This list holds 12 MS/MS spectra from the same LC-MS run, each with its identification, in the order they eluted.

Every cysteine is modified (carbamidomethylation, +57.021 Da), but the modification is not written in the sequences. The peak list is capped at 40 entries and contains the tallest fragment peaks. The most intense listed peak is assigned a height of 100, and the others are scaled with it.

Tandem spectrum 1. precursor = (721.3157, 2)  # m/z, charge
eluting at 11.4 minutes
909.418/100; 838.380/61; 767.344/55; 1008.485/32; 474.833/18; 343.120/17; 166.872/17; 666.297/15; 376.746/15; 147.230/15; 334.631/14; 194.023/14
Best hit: TDGCVAATSSESTR
Confidence: 90%
Mods: only the fixed ones; Molecular formula: C54H92N18O26S; Matched intensity: 70%; Neutral mass: 1440.617 Da
Peak identities:
666.297,y6
767.344,y7
838.380,y8
909.418,y9
1008.485,y10

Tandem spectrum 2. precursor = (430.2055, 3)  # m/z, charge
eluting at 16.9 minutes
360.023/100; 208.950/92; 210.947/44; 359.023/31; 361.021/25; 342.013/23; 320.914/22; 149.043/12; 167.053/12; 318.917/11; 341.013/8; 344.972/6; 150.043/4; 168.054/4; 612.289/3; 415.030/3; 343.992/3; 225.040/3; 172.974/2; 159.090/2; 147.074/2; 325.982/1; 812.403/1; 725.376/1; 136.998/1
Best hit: SSSSQSIWGGHR
Confidence: 90%
Mods: none; Molecular formula: C53H81N19O19; Matched intensity: 2%; Neutral mass: 1287.595 Da
Peak identities:
147.074,a2
159.090,imm W
612.289,y5
725.376,y6
812.403,y7

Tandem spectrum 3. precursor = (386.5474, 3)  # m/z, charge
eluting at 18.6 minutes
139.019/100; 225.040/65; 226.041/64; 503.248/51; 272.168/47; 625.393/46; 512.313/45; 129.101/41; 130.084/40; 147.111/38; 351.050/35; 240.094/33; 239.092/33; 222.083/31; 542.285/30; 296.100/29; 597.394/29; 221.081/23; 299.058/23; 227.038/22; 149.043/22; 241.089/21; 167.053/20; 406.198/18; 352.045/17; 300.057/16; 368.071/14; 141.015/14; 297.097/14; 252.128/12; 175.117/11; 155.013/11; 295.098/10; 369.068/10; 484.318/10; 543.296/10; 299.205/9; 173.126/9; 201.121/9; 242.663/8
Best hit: KGIQDIPSGSR
Confidence: 90%
Mods: none; Molecular formula: C48H84N16O17; Matched intensity: 12%; Neutral mass: 1156.620 Da
Peak identities:
175.117,y1
252.128,y5++
299.205,b3
406.198,y4
503.248,y5
542.285,b5

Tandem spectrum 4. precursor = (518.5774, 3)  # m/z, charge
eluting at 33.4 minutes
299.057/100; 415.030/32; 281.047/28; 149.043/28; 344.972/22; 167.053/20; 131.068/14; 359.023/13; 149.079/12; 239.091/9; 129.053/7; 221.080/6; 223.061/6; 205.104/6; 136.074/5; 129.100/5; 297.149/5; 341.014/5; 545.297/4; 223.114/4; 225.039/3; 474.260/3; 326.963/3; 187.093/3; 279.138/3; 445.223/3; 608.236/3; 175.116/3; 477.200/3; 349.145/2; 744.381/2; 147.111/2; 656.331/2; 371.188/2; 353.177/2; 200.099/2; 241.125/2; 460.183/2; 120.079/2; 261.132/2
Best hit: QGYQMMAAQAAQQK
Confidence: 90%
Mods: none; Molecular formula: C64H104N20O21S2; Matched intensity: 7%; Neutral mass: 1552.710 Da
Peak identities:
129.100,y1-H2O
136.074,imm Y
147.111,y1
349.145,b3
460.183,b4-NH3
474.260,y4
545.297,y5
656.331,y6-NH3

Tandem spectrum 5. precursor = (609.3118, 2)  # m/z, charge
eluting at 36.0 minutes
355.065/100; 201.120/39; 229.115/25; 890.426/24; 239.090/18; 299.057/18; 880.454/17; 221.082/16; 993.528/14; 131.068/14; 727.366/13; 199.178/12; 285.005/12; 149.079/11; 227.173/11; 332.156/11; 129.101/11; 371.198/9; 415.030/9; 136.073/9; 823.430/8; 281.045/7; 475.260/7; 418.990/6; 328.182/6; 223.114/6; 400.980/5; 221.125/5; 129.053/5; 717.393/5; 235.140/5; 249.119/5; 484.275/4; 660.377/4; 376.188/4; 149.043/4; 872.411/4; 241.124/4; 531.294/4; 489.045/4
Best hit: DLVYNELHSK
Confidence: 90%
Mods: none; Molecular formula: C54H84N14O18; Matched intensity: 29%; Neutral mass: 1216.609 Da
Peak identities:
129.101,y1-H2O
136.073,imm Y
201.120,a2
229.115,b2
328.182,b3
371.198,y3
484.275,y4
727.366,y6
872.411,y7-H2O
890.426,y7

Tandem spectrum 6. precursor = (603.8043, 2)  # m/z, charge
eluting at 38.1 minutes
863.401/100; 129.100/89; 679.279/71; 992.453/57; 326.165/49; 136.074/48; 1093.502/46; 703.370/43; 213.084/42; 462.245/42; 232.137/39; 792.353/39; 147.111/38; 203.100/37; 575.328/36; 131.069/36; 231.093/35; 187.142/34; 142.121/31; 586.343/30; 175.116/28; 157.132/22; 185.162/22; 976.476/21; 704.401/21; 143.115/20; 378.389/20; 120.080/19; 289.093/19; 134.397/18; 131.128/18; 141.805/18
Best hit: ITECQIMVGR
Confidence: 99%
Mods: only the fixed ones; Molecular formula: C49H87N15O16S2; Matched intensity: 28%; Neutral mass: 1205.594 Da
Peak identities:
175.116,y1
187.142,a2
232.137,y2
326.165,b3-H2O
462.245,y4
575.328,y5
992.453,y8
1093.502,y9

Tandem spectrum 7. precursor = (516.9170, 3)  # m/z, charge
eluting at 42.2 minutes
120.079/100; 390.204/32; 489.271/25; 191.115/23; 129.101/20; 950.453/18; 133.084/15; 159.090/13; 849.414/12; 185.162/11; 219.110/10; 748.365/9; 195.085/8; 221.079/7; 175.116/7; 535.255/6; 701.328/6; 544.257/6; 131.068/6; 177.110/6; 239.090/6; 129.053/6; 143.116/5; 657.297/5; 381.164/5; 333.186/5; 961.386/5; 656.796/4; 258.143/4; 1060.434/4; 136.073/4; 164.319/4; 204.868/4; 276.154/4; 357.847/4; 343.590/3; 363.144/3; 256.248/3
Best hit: FAWGHTTCVVGGTR
Confidence: 99%
Mods: only the fixed ones; Molecular formula: C68H101N21O19S; Matched intensity: 70%; Neutral mass: 1547.729 Da
Peak identities:
120.079,imm F
159.090,imm W
175.116,y1
191.115,a2
195.085,internal-GH
219.110,b2
333.186,y3
381.164,internal-WGH
390.204,y4
489.271,y5
535.255,y10-H2O++
544.257,y10++
657.297,y12-NH3++
701.328,y13++
748.365,y7
849.414,y8
950.453,y9
961.386,b8

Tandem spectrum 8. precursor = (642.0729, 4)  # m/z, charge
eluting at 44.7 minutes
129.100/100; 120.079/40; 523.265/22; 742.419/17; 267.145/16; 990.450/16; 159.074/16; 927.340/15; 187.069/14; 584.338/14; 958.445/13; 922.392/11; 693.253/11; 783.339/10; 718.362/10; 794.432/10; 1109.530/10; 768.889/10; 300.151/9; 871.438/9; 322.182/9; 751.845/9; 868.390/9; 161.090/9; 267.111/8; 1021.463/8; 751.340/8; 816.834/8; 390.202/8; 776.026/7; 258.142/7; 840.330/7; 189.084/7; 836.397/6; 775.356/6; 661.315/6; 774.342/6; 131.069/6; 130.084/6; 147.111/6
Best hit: IKTDKPFGINGSM(ox)DLRDGVDASGR
Confidence: 90%
Mods: oxidation on M13; Molecular formula: C107H177N33O38S; Matched intensity: 29%; Neutral mass: 2564.262 Da
Peak identities:
120.079,imm F
390.202,y4
523.265,y10++
661.315,y7
751.340,y15-CH4SO++
751.845,y15-CH4SO++ isotope
775.356,y22+++
783.339,y15++
836.397,y17-CH4SO++
868.390,y17++
958.445,y19-CH4SO++
990.450,y19++

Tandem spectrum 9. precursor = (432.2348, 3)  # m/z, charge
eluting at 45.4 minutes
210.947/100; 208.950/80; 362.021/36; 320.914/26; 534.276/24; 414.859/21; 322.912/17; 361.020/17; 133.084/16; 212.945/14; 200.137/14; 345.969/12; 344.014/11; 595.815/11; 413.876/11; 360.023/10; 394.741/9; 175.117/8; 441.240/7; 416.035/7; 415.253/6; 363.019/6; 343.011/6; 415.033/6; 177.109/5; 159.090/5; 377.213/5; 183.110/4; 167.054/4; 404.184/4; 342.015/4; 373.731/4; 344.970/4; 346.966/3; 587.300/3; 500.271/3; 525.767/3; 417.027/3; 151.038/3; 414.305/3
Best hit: NLWQHVWRR
Confidence: 90%
Mods: none; Molecular formula: C60H87N21O12; Matched intensity: 13%; Neutral mass: 1293.683 Da
Peak identities:
159.090,imm W
175.117,y1
200.137,a2
377.213,y5++
441.240,y6++
500.271,y3-NH3
525.767,y7-NH3++
534.276,y7++

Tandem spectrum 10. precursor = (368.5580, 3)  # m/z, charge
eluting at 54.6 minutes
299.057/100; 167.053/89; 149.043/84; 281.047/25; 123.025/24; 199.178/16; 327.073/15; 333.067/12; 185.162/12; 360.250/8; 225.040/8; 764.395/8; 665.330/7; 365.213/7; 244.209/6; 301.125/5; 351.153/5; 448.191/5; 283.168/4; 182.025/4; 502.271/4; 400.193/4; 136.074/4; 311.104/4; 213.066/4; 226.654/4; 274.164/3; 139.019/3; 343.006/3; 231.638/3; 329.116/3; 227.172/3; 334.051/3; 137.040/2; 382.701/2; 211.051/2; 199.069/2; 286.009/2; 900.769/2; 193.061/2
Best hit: LILVYHFAK
Confidence: 90%
Mods: none; Molecular formula: C56H86N12O11; Matched intensity: 10%; Neutral mass: 1102.652 Da
Peak identities:
136.074,imm Y
199.178,a2
227.172,b2
365.213,y3
382.701,y6++
502.271,y4
665.330,y5
764.395,y6

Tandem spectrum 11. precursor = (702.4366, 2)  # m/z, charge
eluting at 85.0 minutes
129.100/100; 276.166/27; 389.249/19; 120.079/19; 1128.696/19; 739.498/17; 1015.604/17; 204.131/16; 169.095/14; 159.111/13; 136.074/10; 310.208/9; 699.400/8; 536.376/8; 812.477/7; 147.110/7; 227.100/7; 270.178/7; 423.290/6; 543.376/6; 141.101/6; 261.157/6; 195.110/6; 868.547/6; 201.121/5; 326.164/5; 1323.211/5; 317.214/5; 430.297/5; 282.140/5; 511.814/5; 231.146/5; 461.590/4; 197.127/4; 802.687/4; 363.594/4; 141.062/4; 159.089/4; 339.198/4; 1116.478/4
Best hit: FKIFEPVLLLGK
Confidence: 99%
Mods: none; Molecular formula: C71H114N14O15; Matched intensity: 66%; Neutral mass: 1402.859 Da
Peak identities:
120.079,imm F
129.100,y1-H2O
147.110,y1
204.131,y2
276.166,b2
310.208,internal-PVL
317.214,y3
326.164,internal-EPV
389.249,b3
423.290,internal-PVLL
430.297,y4
536.376,internal-PVLLL
543.376,y5
739.498,y7
1015.604,y9
1128.696,y10

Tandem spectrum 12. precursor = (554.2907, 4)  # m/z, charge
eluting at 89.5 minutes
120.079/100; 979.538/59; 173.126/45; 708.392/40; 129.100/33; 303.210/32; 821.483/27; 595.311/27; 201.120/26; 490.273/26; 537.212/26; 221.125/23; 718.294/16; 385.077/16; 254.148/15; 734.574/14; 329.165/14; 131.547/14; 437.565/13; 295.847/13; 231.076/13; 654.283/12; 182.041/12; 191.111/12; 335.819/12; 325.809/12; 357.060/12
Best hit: DM(ox)KPETFASLVSAILYEKR
Confidence: 90%
Mods: oxidation on M2; Molecular formula: C99H160N24O31S; Matched intensity: 60%; Neutral mass: 2213.134 Da
Peak identities:
120.079,imm F
173.126,internal-SL-CO
201.120,internal-SL
303.210,y2
490.273,y8++
595.311,y4
708.392,y5
718.294,b6
821.483,y6
979.538,y8

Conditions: This sample is of Arabidopsis thaliana origin. Proteins were cut into peptides with trypsin. Mass spectrometer Orbitrap Exploris 480, fragmentation HCD.